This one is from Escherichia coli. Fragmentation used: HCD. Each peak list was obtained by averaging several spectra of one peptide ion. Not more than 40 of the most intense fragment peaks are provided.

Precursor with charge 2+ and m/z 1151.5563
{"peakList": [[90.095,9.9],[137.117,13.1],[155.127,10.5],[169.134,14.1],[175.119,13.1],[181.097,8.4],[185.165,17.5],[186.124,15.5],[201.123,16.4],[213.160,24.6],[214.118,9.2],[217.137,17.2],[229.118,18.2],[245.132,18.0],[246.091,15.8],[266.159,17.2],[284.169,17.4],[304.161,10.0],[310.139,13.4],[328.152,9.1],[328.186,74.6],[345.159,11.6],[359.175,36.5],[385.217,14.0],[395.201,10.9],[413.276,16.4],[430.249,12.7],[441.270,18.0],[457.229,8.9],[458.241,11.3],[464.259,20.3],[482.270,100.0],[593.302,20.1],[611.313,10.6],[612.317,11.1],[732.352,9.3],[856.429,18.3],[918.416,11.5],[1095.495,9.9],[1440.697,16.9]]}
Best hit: IMNVLGEPVDM[+57.0215]KGEIGEEER
Est. probability: 0.65
Also possible: IMNVLGEPVDMK[+57.0215]GEIGEEER, 0.20
Peak annotations (top candidate): [(175.119, "y1 +R"), (304.161, "y2 +E"), (732.352, "y6"), (918.416, "y8 +GE"), (245.132, "b2 +IM"), (359.175, "b3 +N"), (458.241, "b4 +V"), (217.137, "a2"), (430.249, "a4")]